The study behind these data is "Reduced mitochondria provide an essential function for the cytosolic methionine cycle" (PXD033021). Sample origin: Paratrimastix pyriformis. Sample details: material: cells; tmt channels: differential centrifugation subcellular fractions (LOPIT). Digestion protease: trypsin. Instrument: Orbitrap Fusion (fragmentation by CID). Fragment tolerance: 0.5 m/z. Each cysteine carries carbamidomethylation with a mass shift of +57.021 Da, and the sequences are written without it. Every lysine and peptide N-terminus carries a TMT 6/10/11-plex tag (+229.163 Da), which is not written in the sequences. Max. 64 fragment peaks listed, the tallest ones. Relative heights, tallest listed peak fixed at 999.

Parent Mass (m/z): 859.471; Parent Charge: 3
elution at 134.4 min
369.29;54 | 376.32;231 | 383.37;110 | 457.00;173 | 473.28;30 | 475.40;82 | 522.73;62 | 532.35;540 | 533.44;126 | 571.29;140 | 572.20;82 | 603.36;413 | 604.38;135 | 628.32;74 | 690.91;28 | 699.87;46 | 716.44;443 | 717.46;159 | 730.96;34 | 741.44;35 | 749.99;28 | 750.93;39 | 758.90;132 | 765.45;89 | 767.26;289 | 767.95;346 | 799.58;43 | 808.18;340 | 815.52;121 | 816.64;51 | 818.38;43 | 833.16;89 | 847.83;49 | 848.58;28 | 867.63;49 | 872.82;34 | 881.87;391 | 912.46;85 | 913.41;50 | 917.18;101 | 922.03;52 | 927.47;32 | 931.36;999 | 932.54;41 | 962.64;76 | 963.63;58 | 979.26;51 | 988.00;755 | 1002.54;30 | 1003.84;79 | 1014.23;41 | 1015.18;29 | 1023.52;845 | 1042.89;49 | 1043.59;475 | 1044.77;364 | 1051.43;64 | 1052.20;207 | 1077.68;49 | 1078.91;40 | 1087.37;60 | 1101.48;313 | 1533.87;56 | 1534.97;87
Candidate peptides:
1) IIDGHFMPGSNTDFVLAGVK (firm, 99%)
Theoretical neutral mass: 2575.3874 Da | Matched intensity: 82% | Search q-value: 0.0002 | Protein match: Microtubule-associated protein (PAPYR_3485, A0ABQ8USV7) | Residues: 324-343 | Protein's organism: Paratrimastix pyriformis | Measured neutral mass: 2575.391 Da
Assignments:
931.36  b15++
1023.52  b17++
988.00  b16++
532.35  y3
1043.59  b7
716.44  y5
603.36  y4
881.87  b14++
1044.77  b7 isotope
808.18  b13++
1101.48  b19++
767.26  y13++
376.32  y1
457.00  b6++
717.46  y5 isotope
571.29  b3
604.38  y4 isotope
758.90  y13-NH3++ or y13-H2O++
533.44  y3 isotope
815.52  y6
383.37  b5++
765.45  b5
833.16  y14++
912.46  b6
475.40  y2
962.64  y7
628.32  b4
1051.43  b18++
963.63  y7 isotope
1533.87  y13
922.03  b15-H2O++
816.64  y6 isotope
913.41  b6 isotope
1077.68  y8
699.87  b11++
741.44  b12-H2O++